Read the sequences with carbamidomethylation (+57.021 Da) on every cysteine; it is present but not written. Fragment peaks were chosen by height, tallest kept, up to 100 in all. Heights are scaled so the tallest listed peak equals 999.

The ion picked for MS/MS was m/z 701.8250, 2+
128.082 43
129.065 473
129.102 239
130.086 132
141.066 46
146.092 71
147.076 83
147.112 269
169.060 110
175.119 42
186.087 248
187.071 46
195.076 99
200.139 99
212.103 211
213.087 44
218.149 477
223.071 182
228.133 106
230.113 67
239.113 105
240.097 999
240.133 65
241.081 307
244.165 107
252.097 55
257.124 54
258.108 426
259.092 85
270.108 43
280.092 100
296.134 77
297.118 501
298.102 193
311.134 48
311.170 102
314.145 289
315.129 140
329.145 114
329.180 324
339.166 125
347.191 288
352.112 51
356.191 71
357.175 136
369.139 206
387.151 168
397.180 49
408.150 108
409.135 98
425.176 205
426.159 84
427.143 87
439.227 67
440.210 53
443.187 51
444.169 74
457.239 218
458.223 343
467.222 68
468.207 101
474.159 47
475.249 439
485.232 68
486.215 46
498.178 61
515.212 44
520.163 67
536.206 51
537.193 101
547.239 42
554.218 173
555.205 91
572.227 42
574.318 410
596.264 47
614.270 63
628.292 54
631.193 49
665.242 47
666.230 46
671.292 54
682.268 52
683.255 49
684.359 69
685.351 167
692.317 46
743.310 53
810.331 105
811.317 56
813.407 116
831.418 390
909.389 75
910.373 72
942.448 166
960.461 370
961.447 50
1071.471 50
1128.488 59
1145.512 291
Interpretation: QQ(deam)GQEEQVQEAK [60%]; Q(deam)QGQEEQVQEAK [40%]
Same sequence; the site is what is uncertain.
Organism: Homo sapiens
Neutral mass: 1401.635 Da
Labelled peaks (top candidate):
m/z 147.112: y1
m/z 218.149: y2
m/z 347.191: y3
m/z 475.249: y4
m/z 574.318: y5
m/z 831.418: y7
m/z 960.461: y8
m/z 258.108: b2
m/z 315.129: b3
m/z 443.187: b4
m/z 572.227: b5
m/z 129.102: y1-H2O
m/z 130.086: y1-NH3
m/z 200.139: y2-H2O
m/z 329.180: y3-H2O
m/z 457.239: y4-H2O
m/z 458.223: y4-NH3
m/z 684.359: y6-H2O
m/z 685.351: y6-NH3
m/z 813.407: y7-H2O
m/z 942.448: y8-H2O
m/z 240.097: b2-H2O
m/z 241.081: b2-NH3
m/z 297.118: b3-H2O
m/z 298.102: b3-NH3
m/z 425.176: b4-H2O
m/z 426.159: b4-NH3
m/z 554.218: b5-H2O
m/z 555.205: b5-NH3
m/z 683.255: b6-H2O
m/z 811.317: b7-H2O
m/z 230.113: a2
m/z 186.087: GQ internal
m/z 187.071: Q(deam)G internal
m/z 228.133: QV internal
m/z 259.092: EE internal
m/z 311.134: QEA-H2O internal
m/z 329.145: QEA internal
m/z 339.166: EQV-H2O internal
m/z 356.191: QVQ internal
m/z 357.175: EQV internal
m/z 369.139: QEE-H2O internal
m/z 387.151: QEE internal
m/z 444.169: Q(deam)GQE internal
m/z 485.232: EQVQ internal
m/z 486.215: EEQV internal

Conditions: organism=Homo sapiens. Experimental condition: clinical group: histologically normal; time: fetal; material: liver; extract: basic reversed-phase peptide fractionation; method: basic reversed-phase fractionation, LTQ Orbitrap Elite; fraction: 27. Protein cleavage by trypsin. The fragments were produced by HCD.